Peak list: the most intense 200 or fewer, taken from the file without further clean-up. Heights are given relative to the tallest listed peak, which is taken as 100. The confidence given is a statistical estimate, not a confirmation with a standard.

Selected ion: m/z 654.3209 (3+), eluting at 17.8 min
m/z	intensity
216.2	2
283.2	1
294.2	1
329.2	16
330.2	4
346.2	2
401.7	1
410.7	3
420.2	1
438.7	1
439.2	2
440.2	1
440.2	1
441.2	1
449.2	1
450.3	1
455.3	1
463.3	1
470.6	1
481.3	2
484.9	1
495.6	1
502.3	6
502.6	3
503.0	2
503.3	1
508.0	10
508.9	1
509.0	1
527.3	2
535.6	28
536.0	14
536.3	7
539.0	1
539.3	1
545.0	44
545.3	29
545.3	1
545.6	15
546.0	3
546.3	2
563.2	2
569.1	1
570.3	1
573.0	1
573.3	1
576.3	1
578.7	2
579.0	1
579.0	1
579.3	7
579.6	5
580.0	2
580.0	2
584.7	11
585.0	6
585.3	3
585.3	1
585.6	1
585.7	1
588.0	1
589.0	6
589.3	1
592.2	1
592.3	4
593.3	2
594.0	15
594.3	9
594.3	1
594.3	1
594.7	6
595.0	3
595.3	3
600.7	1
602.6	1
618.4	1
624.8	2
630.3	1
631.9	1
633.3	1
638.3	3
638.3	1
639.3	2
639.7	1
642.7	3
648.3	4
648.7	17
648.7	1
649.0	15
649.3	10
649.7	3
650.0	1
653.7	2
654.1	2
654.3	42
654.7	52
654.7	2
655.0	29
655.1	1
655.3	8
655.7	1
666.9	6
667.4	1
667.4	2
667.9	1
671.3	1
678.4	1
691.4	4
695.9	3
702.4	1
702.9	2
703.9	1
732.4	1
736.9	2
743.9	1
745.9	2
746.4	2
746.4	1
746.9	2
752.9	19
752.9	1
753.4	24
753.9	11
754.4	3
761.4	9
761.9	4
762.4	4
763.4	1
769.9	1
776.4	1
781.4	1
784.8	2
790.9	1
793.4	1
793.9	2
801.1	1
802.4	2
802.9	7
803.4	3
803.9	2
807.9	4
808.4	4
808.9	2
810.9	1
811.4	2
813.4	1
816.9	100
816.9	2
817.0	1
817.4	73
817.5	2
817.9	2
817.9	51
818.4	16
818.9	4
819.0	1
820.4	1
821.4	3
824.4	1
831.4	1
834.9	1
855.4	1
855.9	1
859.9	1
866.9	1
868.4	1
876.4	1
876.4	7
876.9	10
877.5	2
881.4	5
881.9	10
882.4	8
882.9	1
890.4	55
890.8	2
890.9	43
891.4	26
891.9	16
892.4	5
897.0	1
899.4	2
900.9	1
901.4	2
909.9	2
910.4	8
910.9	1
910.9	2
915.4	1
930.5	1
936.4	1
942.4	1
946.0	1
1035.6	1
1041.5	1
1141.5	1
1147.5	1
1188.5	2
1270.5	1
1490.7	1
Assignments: 329.2: y2 | 535.6: y13^3 | 909.9: y15^2 | 592.3: b6 | 691.4: b7 | 410.7: b8^2 | 545.6: b10^2 | 666.9: b12^2 | 752.9: b14^2 | 816.9: b15^2 | 890.4: b16^2 | 594.0: b16^3 | 803.4: b8-NH3 | 881.9: b16-NH3^2 or b16-H2O^2 | 648.7: parent-H2O^3 | 593.3: b6 isotope
Assignment: AASKPHVEIRQDGDQFY
ID confidence: 0.99
Modifications: none
Calculated mass: 1959.9439 Da
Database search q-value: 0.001
Observed mass: 1959.941 Da
Cleavage: one end was not made by the enzyme
Residues the ladder does not order: S3-K4, P5-H6, I9-R10, Q11-D12, G13-D14

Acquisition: Sample organism: Homo sapiens. Proteolysis: chymotrypsin. Run on timsTOF Pro 2. Fragment m/z values are accurate only to about 0.5.